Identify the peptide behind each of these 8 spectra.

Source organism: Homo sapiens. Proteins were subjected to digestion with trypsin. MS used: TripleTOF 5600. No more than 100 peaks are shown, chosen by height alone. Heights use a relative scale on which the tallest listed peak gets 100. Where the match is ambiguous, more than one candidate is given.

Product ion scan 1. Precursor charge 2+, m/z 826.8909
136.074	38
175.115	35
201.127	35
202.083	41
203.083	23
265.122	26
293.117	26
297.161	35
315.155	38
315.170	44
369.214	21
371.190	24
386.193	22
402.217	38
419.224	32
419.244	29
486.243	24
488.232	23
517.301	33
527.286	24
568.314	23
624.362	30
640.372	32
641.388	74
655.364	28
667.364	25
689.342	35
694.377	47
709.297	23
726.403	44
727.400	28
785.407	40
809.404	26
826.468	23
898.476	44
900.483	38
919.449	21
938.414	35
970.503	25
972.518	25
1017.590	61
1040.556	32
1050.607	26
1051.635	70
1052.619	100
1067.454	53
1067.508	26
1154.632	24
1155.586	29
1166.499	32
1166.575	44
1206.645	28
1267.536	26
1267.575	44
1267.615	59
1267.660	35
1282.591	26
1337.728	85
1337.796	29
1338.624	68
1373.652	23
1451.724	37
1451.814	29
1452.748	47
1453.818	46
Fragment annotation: y3 at 419.244, y5 at 694.377, y6 at 809.404, y8 at 1067.508, y9 at 1166.575, y10 at 1267.615, y11 at 1338.624, y12 at 1451.724, b2 at 202.083, b3 at 315.170, y3-NH3 at 402.217, b3-H2O at 297.161, b6-H2O at 568.314
Possible sequences:
- NSLATVEEDFQPFR - 0.90
Precursor mass error: -10.3 ppm; Cleavages seen: 8 of 13; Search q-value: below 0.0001; Source protein: PR domain zinc finger protein 14 (PRDM14, Q9GZV8); Residues: 41-54

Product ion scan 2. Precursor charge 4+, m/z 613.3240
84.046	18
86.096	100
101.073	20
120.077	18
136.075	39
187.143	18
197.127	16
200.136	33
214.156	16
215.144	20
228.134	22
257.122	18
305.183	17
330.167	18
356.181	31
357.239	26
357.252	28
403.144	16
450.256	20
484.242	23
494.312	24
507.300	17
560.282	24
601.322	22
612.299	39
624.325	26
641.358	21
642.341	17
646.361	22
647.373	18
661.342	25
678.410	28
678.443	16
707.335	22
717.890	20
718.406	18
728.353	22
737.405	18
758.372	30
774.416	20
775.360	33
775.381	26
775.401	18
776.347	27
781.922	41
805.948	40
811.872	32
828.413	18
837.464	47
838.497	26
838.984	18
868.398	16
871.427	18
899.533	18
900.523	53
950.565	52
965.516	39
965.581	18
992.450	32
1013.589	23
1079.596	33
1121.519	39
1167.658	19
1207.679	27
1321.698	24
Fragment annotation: y3 at 357.252, y4 at 494.312, y8 at 950.565, y9 at 1079.596, y10 at 1207.679, y11 at 1321.698, y12(2+) at 717.890, y13(2+) at 781.922, b2 at 228.134, b4 at 484.242, b6 at 775.381, b7-NH3 at 871.427, a2 at 200.136, imm. L/I at 86.096, imm. Y at 136.075
Possible sequences:
- NLQQQYLQINQEITELHPLK - 0.99
Precursor mass error: -12.1 ppm; Cleavages seen: 11 of 19; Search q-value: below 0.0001; Source protein: Golgin subfamily B member 1 (GOLGB1, Q14789); Residues: 2899-2918

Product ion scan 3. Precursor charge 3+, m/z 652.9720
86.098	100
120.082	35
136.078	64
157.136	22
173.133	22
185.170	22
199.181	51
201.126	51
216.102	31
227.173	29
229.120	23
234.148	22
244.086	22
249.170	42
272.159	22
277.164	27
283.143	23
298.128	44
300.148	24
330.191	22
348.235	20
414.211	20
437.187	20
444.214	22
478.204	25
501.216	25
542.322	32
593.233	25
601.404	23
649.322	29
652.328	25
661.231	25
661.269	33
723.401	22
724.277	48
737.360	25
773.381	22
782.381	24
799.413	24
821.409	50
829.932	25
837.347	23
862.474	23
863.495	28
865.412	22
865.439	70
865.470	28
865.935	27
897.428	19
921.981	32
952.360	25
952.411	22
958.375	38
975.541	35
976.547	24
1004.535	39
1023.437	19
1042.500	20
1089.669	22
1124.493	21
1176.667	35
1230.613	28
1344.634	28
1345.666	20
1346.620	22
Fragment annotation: y4 at 478.204, y5 at 593.233, y6 at 724.277, y7 at 837.347, y9 at 1023.437, b8 at 821.409, a2 at 157.136, internal AVT at 272.159, imm. L/I at 86.098, imm. Y at 136.078
Possible sequences:
- LAVTSYADIADLMDC(cam)GNK - 0.90
Precursor mass error: -1.4 ppm; Cleavages seen: 6 of 17; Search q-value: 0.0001; Source protein: Kinesin-like protein KIF1C (KIF1C, O43896); Residues: 184-201

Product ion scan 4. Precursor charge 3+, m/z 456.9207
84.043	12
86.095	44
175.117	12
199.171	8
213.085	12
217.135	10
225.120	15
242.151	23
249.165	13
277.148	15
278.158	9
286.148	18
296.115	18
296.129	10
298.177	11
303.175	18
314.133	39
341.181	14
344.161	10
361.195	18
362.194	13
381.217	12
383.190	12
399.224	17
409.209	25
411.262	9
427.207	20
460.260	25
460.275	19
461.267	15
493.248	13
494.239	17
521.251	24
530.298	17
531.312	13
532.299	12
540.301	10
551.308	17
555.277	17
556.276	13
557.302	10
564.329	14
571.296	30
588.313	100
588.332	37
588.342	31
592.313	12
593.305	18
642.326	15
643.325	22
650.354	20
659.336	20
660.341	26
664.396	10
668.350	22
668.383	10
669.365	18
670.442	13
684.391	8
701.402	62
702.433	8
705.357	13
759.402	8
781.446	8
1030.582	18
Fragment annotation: y1 at 175.117, y2 at 361.195, y3 at 460.260, y4 at 588.332, y5 at 701.402, y8 at 1030.582, b2 at 242.151, b5 at 555.277, b6 at 668.350, b7 at 781.446, y4-NH3 at 571.296, y4-NH3(2+) at 286.148, y5-NH3 at 684.391, b2-NH3 at 225.120, b6-H2O at 650.354, internal PDT at 314.133, internal PDTII at 540.301, imm. Q-NH3 at 84.043, imm. L/I at 86.095, y3 iso1 at 461.267
Possible sequences:
- IQPDTIIQVWR - 0.99
Precursor mass error: -11.6 ppm; Cleavages seen: 8 of 10; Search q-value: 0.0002; Source protein: Beta-hexosaminidase subunit alpha (HEXA, P06865); Residues: 383-393

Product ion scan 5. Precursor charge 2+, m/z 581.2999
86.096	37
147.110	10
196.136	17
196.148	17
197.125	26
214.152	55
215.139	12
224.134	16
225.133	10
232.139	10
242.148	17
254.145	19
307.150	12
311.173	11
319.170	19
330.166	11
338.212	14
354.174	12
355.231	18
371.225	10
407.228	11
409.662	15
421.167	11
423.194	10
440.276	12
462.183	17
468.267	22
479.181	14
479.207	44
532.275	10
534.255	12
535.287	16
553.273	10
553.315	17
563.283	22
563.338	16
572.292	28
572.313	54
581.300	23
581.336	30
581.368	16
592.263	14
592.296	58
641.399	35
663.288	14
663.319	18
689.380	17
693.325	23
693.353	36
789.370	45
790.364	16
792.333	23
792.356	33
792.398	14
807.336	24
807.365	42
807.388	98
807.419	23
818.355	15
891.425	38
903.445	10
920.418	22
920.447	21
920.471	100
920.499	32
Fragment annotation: y2 at 232.139, y3 at 319.170, y4 at 479.207, y5 at 592.296, y6 at 693.325, y7 at 807.388, y8 at 920.471, b2 at 242.148, b3 at 355.231, y4-NH3 at 462.183, y7-H2O at 789.370, y7-NH3 at 790.364, y8-NH3 at 903.445, b2-H2O at 224.134, b3-NH3 at 338.212, a2 at 214.152, prec-H2O(2+) at 572.292, prec(2+) at 581.300, internal TL at 215.139, imm. L/I at 86.096
Possible sequences:
- QLINTLC(cam)SGR - 0.90
Precursor mass error: -10.3 ppm; Cleavages seen: 7 of 9; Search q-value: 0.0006; Source protein: Fanconi anemia group I protein (FANCI, Q9NVI1); Residues: 159-168

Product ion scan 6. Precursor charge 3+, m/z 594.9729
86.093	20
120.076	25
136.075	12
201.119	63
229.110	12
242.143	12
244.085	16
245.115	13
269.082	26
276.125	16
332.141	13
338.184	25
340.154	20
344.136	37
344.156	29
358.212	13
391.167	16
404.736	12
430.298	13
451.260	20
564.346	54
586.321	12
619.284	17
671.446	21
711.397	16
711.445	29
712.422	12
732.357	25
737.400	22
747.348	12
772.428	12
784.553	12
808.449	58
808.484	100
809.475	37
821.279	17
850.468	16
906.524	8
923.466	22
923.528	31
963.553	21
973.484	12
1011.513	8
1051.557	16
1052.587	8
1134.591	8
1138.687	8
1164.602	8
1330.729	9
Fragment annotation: y2 at 338.184, y3 at 451.260, y4 at 564.346, y6 at 808.484, y6(2+) at 404.736, y8 at 1051.557, b5 at 619.284, b6 at 732.357, internal PFL at 358.212, imm. Y at 136.075
Possible sequences:
- DLDFQLQDPFLLYR - 0.90
Precursor mass error: -1.1 ppm; Cleavages seen: 6 of 13; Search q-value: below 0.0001; Source protein: mRNA-decapping enzyme 1B (DCP1B, Q8IZD4); Residues: 90-103

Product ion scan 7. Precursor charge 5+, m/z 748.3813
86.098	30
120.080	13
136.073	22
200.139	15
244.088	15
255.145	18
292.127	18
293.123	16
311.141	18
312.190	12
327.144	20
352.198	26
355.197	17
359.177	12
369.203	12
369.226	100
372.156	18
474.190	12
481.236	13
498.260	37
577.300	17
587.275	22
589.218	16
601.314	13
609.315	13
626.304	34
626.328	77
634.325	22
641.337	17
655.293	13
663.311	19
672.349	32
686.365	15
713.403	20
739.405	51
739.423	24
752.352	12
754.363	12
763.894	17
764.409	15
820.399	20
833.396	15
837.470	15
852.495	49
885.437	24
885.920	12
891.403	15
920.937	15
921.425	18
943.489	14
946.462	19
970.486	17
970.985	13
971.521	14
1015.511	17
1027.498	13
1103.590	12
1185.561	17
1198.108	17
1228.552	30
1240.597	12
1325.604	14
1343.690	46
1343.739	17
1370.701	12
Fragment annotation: y3 at 369.226, y4 at 498.260, y5 at 626.328, y6 at 739.405, y7 at 852.495, y12 at 1343.690, y12(2+) at 672.349, b6 at 713.403, b13(2+) at 763.894, b15(2+) at 885.437, b17(2+) at 970.486, b18(2+) at 1027.498, b21(2+) at 1198.108, y2-NH3 at 255.145, y3-NH3 at 352.198, y4-NH3 at 481.236, b11-H2O(2+) at 634.325, imm. L/I at 86.098, imm. Y at 136.073, b17(2+) iso1 at 970.985
Possible sequences:
- KREDAITQQNTIQNEAVNLLDPGSSYLLQEPPR - 0.90
Precursor mass error: -8.5 ppm; Cleavages seen: 11 of 32; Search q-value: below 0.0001; Source protein: PRKC apoptosis WT1 regulator protein (PAWR, Q96IZ0); Residues: 188-220

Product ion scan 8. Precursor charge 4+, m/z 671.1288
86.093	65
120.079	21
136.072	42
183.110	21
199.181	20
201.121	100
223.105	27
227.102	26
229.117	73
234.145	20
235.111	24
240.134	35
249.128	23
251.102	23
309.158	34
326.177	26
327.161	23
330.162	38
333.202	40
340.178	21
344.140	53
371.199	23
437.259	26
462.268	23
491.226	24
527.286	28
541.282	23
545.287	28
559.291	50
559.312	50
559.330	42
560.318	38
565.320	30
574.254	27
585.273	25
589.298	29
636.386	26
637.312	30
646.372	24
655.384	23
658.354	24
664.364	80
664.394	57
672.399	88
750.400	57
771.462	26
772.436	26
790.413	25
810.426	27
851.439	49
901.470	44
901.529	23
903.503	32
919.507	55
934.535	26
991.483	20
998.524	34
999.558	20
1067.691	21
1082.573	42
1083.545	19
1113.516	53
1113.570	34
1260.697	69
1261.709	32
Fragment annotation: y2 at 234.145, y4 at 462.268, y5 at 559.312, y7 at 771.462, y8 at 934.535, y12 at 1260.697, b2 at 201.121, b4 at 437.259, b6 at 565.320, b7 at 664.394, b10 at 919.507, b11 at 1082.573, y6-NH3 at 655.384, b2-H2O at 183.110, b7-H2O at 646.372, a7 at 636.386, internal PEV at 326.177, imm. L/I at 86.093, y5 iso1 at 560.318, y12 iso1 at 1261.709
Possible sequences:
- SLVHAGVPASYLLIPAASYVLPEVSK - 0.90
Precursor mass error: +0.8 ppm; Cleavages seen: 12 of 25; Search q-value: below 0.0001; Source protein: Translation initiation factor eIF2B subunit delta (EIF2B4, Q9UI10); Residues: 375-400